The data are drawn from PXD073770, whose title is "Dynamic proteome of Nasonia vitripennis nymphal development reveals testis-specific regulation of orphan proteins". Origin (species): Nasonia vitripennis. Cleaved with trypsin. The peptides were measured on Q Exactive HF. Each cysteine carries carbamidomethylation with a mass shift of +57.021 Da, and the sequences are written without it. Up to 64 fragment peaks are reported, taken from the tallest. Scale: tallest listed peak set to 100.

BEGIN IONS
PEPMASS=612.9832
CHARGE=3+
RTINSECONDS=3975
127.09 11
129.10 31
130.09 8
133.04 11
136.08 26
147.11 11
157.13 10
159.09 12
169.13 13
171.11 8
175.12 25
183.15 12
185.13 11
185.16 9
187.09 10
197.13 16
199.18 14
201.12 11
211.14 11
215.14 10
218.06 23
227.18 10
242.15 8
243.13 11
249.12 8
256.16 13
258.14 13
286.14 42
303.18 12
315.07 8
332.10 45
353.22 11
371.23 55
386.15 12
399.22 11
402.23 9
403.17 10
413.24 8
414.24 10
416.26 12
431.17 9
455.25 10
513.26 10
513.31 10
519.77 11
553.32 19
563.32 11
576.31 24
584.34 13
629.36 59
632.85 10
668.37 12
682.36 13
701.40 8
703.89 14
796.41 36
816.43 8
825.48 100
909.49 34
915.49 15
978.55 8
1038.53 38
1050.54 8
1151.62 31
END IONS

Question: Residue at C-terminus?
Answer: Arginine, i.e. R.

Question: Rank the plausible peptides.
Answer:
- CGNVAAILELNEHLQR: 0.99

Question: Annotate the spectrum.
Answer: 332.10 b3+ | 1038.53 y8+ | 796.41 y6+ | 909.49 y7+ | 1151.62 y9+ | 175.12 y1+ | 576.31 y9++ | 218.06 b2+ | 553.32 y4+ | 703.89 y12++ | 682.36 y5+ | 256.16 internal AAI | 668.37 y11++ | 303.18 y2+ | 416.26 y3+ | 133.04 a1+ | 519.77 y8++ | 632.85 y10++ | 403.17 a4+ | 455.25 y7++ | 431.17 b4+ | 315.07 b3-NH3+ | 242.15 internal VAA

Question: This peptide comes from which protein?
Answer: Serine/threonine-protein phosphatase (100116897, A0A7M7G7D9), residues 266 to 281.

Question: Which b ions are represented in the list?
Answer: b2, b3 and b4.